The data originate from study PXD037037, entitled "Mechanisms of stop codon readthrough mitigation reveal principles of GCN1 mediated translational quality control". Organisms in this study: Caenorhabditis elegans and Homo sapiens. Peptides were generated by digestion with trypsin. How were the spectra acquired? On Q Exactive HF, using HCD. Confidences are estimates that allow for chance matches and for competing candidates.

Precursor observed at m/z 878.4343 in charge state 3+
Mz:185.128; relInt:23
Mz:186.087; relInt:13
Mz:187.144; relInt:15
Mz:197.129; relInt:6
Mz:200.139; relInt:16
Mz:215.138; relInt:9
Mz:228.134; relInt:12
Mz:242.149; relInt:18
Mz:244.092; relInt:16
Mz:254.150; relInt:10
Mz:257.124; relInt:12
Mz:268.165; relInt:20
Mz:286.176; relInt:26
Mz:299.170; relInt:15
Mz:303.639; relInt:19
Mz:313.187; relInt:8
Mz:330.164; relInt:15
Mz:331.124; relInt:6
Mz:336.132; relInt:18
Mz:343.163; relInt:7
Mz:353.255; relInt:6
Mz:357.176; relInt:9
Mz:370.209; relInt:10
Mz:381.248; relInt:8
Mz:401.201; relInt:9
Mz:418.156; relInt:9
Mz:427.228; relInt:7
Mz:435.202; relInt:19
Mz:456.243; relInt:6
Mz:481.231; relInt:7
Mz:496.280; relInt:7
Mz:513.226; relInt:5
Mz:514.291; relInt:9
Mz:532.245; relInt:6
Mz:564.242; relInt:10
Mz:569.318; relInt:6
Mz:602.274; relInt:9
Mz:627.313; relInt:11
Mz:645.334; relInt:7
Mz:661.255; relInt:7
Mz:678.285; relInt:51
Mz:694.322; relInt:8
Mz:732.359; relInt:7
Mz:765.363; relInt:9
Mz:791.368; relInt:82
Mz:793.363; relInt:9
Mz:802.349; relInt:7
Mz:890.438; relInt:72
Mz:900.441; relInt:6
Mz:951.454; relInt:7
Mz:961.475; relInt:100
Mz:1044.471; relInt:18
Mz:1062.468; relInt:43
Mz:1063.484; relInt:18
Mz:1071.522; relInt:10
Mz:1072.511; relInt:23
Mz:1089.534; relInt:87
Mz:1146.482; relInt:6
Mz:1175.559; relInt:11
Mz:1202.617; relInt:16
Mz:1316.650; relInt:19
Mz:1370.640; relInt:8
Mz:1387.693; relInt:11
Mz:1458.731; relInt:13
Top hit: IATLDMSSDQIAANLQAVIN(+0.98)EVC(+57.02)R (confidence 0.40)
Assignments: 678.29 y5; 791.37 y6; 890.44 y7; 961.48 y8; 1089.53 y9; 1202.62 y10; 1316.65 y11; 1387.69 y12; 1458.73 y13; 185.13 b2; 286.18 b3; 514.29 b5; 732.36 b7; 1062.47 b10; 1175.56 b11; 661.26 y5-NH3; 1071.52 y9-H2O; 1072.51 y9-NH3; 268.17 b3-H2O; 381.25 b4-H2O; 496.28 b5-H2O; 627.31 b6-H2O; 1044.47 b10-H2O; 186.09 int. AN; 187.14 int. TL-CO; 197.13 int. TL-H2O; 200.14 int. NL-CO; 215.14 int. TL; 228.13 int. NL; 242.15 int. QI; 244.09 int. DQ; 257.12 int. AAN; 299.17 int. ANL; 313.19 int. QIA; 330.16 int. TLD; 331.12 int. SDQ; 357.18 int. DQI; 370.21 int. IAAN; 401.20 int. ATLD; 418.16 int. SSDQ; 427.23 int. ANLQ